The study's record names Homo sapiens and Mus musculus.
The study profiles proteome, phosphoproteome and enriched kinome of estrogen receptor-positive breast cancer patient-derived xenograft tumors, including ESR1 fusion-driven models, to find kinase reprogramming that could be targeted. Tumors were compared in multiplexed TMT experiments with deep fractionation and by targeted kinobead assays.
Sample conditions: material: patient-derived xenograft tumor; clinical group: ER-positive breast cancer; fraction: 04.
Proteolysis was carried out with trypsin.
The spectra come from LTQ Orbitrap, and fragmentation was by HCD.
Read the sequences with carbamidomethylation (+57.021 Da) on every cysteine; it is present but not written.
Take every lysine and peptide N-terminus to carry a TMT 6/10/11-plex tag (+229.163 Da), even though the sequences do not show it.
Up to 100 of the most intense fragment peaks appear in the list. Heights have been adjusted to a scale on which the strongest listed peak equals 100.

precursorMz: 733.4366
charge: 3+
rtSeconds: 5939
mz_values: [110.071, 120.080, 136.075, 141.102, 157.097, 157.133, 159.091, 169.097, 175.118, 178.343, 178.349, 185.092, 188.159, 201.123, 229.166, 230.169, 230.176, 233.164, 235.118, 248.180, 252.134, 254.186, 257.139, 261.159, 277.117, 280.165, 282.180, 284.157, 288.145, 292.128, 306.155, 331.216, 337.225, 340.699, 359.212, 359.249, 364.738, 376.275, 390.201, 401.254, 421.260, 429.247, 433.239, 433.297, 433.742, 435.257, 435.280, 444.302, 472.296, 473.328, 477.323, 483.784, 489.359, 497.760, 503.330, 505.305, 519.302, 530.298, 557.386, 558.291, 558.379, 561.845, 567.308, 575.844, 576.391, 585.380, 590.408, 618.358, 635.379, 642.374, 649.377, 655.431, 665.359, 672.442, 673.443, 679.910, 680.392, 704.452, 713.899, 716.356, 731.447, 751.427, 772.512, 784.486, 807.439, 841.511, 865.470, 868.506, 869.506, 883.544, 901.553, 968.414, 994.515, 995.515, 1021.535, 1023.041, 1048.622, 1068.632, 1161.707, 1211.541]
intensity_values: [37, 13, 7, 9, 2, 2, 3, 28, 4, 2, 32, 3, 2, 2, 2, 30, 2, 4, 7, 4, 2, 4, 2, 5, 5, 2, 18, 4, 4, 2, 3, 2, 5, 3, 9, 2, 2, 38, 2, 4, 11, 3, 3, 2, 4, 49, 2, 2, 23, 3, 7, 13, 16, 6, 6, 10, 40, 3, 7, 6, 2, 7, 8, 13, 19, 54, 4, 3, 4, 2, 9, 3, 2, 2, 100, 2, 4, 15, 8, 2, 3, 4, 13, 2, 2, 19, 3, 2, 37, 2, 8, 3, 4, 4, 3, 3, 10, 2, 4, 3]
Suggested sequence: ELLFHPALFEVPSLK
Match probability: 99%
Calculated mass: 2197.2917 Da; Precursor mass error: -1.7 ppm; Explained intensity: 74%; Bond coverage: 13 of 14; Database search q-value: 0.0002; Residues the ladder does not order: F4-H5
Fragment ions:
ion	m/z
imm. H	110.07
imm. F	120.08
int PA-CO	141.10
int PS-CO	157.10
int PA	169.10
int PS	185.09
int SL	201.12
whole tag	230.17
int LF-CO	233.16
int HP	235.12
int LF	261.16
int FE	277.12
int PAL	282.18
int HPA	306.16
a1	331.22
y4(2+)	337.23
b1	359.21
y1-NH3	359.25
y1	376.28
int LFE	390.20
int PALF	429.25
b5(2+)	435.26
a2	444.30
b2	472.30
b6(2+)	483.78
y2	489.36
b7(2+)	519.30
a3	557.39
int PALFE	558.29
y3-H2O	558.38
b8(2+)	575.84
y3	576.39
b3	585.38
b9(2+)	649.38
y4-H2O	655.43
y4	673.44
b10(2+)	713.90
y5	772.51
a5	841.51
b5	869.51
y6-H2O	883.54
y6	901.55
y7	1048.62
y8	1161.71